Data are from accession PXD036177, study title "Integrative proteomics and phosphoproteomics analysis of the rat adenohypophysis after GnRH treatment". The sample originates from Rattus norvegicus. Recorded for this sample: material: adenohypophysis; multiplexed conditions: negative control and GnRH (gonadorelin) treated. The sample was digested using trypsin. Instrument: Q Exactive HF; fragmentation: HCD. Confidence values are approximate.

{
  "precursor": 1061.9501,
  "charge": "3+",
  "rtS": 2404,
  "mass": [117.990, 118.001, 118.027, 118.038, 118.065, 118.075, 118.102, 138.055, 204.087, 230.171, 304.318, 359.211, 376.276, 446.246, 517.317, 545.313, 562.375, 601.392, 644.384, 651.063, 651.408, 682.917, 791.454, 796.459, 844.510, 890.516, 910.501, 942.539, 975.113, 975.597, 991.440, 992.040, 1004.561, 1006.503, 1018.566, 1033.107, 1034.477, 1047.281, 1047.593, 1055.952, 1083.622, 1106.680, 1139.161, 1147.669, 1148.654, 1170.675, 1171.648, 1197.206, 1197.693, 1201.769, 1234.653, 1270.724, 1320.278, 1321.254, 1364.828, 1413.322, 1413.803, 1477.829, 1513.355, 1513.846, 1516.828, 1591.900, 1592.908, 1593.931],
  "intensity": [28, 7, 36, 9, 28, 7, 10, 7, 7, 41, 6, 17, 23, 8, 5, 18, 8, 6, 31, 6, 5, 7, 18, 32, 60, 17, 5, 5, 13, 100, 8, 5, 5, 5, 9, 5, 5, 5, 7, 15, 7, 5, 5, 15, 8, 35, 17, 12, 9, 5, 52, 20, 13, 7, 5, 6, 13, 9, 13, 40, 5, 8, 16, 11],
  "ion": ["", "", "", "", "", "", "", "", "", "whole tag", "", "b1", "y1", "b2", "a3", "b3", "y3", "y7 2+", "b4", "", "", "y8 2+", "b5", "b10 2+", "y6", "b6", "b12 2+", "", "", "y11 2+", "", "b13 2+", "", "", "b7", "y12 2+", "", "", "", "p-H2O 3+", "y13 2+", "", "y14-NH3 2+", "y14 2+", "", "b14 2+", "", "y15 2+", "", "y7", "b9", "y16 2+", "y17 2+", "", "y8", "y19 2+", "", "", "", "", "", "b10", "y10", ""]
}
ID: [+229.1629]-ESVVFVQTDK[+229.1629]PMYK[+229.1629]PGQSVK[+229.1629]
Assignment confidence: near certain, 99%
Modified residues: a TMT 6/10/11-plex tag on the N-terminus, a TMT 6/10/11-plex tag on K10, a TMT 6/10/11-plex tag on K14 and a TMT 6/10/11-plex tag on K20
Formula: C134[13C]16H243N29[15N]4O39S
Calculated monoisotopic mass: 3182.8185 Da
Error: +3.1 ppm
Bonds covered: 15 of 19